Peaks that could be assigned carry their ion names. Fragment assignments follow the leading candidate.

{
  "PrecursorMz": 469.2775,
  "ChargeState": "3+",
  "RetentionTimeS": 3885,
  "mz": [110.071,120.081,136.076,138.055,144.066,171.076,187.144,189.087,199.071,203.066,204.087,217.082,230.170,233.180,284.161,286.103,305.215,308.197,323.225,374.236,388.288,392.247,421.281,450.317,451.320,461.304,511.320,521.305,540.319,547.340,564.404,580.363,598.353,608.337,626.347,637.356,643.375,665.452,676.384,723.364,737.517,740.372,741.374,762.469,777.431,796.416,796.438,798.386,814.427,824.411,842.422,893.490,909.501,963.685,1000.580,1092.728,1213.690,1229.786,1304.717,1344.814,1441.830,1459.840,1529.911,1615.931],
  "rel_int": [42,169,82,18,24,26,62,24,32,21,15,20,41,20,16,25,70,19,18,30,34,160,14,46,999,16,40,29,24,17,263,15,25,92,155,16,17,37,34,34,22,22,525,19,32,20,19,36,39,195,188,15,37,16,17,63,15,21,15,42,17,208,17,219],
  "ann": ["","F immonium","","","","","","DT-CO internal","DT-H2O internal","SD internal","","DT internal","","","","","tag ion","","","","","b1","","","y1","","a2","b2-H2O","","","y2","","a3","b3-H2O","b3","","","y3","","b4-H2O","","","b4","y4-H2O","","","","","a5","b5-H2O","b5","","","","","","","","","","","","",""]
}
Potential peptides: {"[TMTpro]-SFSDTLK[TMTpro]": 0.99}
Modified residues: a TMTpro tag on the N-terminus and a TMTpro tag on K7; Monoisotopic mass: 1404.8110 Da; Bond coverage: 5 of 6; Protein match: Programmed cell death protein 10 (Pdcd10, Q6NX65); Position in protein: 171-177; Species: Rattus norvegicus

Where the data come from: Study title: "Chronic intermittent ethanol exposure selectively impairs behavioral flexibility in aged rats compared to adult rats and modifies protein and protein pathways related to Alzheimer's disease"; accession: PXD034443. Sample from Rattus norvegicus. Sample conditions: material: hippocampus; time: young adult (8 weeks old at start); tmt mix: ethanol gavage and water gavage rats; fraction: 7. The digest was prepared with trypsin. Source instrument: Q Exactive HF.